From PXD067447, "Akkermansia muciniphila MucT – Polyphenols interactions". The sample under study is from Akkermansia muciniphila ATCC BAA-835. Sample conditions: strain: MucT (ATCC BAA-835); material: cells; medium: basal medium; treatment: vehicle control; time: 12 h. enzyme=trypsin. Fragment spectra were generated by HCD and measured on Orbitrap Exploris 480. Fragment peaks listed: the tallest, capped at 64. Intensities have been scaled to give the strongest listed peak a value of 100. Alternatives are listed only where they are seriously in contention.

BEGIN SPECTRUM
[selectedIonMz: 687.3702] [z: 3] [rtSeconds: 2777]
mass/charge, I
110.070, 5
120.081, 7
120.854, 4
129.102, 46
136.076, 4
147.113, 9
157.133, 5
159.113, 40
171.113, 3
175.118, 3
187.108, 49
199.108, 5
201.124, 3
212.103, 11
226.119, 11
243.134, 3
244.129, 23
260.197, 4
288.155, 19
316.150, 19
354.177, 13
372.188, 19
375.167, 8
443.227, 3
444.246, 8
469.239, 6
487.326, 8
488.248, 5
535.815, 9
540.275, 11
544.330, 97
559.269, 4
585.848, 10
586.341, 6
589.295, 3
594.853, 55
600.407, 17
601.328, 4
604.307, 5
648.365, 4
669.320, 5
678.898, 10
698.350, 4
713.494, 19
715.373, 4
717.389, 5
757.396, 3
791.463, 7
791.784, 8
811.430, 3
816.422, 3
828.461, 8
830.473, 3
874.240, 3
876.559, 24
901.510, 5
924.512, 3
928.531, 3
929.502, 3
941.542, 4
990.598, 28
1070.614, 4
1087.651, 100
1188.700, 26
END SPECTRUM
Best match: MFSGTLGAPPTVAILDNLSR
Reliability: 90%
Runners-up: n/a
Theoretical neutral mass: 2059.0772 Da
Bond coverage: 6 of 19
Source protein: Tetratricopeptide repeat protein (Amuc_0965, B2UQR2)
Neutral mass: 2059.089 Da
Annotation:
* 120.08 = imm(F)
* 175.12 = y1
* 604.31 = y5
* 648.37 = y12^2
* 717.39 = y6
* 830.47 = y7
* 901.51 = y8
Probable second peptide in the scan: SVTPNYLLNLLK [z=2] - y1 147.11, b2 187.11, y2 260.20, b3 288.16, y4 487.33, y5 600.41, y6 713.49, y7 876.56, y8 990.60, y9 1087.65, y10 1188.70